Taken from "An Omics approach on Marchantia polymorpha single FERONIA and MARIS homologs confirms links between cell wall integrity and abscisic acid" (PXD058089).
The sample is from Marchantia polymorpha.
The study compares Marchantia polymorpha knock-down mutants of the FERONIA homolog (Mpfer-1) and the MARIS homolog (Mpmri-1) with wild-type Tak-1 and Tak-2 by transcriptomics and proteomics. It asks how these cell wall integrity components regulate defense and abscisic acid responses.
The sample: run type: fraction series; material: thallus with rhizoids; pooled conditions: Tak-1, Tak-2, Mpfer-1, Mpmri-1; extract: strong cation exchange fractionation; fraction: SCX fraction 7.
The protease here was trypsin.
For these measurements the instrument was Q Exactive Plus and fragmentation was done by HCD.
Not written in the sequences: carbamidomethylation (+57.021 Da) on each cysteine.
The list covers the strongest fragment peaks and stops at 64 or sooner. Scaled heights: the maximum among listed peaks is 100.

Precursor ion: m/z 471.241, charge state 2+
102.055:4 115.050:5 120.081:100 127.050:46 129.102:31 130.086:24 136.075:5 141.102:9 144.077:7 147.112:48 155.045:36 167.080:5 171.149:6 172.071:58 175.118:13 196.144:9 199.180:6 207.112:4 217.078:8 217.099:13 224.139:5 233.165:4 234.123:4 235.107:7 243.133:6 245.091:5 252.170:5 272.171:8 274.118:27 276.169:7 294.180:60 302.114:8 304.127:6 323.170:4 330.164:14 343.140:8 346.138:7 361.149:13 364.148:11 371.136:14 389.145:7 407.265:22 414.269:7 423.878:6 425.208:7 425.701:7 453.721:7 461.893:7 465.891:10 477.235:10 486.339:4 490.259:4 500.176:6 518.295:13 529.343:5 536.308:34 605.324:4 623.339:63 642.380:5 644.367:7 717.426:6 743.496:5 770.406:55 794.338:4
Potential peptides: {"GNFSELFK": "firm"}
Calculated mass: 940.4654 Da
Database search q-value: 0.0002
Precursor neutral mass: 940.467 Da
Order taken from the database: G1-N2
Annotated peaks: [(102.055, "E immonium"), (120.081, "F immonium"), (129.102, "y1-H2O"), (130.086, "y1-NH3"), (144.077, "a2"), (147.112, "y1"), (155.045, "b2-NH3"), (172.071, "b2"), (207.112, "int. FS-CO"), (217.099, "int. FS-H2O"), (235.107, "int. FS"), (243.133, "int. EL"), (276.169, "y2-H2O"), (294.180, "y2"), (302.114, "b3-NH3"), (330.164, "int. SEL"), (346.138, "int. FSE-H2O"), (364.148, "int. FSE"), (389.145, "b4-NH3"), (407.265, "y3"), (477.235, "int. FSEL"), (518.295, "y4-H2O"), (536.308, "y4"), (605.324, "y5-H2O"), (623.339, "y5"), (770.406, "y6")]